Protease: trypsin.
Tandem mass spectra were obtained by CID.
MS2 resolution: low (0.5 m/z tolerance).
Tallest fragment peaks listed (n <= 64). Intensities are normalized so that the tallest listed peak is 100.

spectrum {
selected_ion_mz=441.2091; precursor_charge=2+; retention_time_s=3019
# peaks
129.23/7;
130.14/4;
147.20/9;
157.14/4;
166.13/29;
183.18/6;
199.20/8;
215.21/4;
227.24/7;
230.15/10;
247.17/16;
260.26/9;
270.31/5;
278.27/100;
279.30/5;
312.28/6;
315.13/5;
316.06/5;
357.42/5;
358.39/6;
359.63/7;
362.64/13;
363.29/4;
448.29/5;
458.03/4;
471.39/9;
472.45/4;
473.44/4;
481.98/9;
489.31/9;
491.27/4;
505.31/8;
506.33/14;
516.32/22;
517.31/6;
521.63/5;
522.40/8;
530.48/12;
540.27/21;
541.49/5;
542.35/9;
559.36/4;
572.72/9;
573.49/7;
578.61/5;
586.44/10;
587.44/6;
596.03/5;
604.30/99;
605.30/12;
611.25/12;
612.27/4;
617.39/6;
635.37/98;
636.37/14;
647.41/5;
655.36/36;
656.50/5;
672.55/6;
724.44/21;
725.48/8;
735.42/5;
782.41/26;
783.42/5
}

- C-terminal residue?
  Lysine, K.

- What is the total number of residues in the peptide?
  A total of 7 residues.

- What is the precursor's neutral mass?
  Neutral mass = 2 × (m/z − 1.00728) = 880.404 Da.

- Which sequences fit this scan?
  VM(+15.99)ELDMK [almost certain, 99%]

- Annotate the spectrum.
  [(278.27, "y2"), (604.30, "b5"), (635.37, "y5"), (782.41, "y6"), (247.17, "b2"), (506.33, "y4"), (636.37, "y5 iso1"), (605.30, "b5 iso1"), (230.15, "b2-NH3"), (147.20, "y1"), (489.31, "b4"), (260.26, "y2-H2O"), (129.23, "y1-H2O"), (617.39, "y5-H2O"), (783.42, "y6 iso1"), (735.42, "b6")]

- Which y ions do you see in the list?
  y1, y2, y4, y5 and y6.

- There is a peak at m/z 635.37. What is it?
  The peak at m/z 635.37 is y5: the last 5 residues (ELDMK), charge 1+.

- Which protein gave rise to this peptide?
  Putative membrane protein (yvqG, Q6MHB4, Bdellovibrio bacteriovorus), residues 108 to 114.

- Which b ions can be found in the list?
  b2, b4, b5 and b6.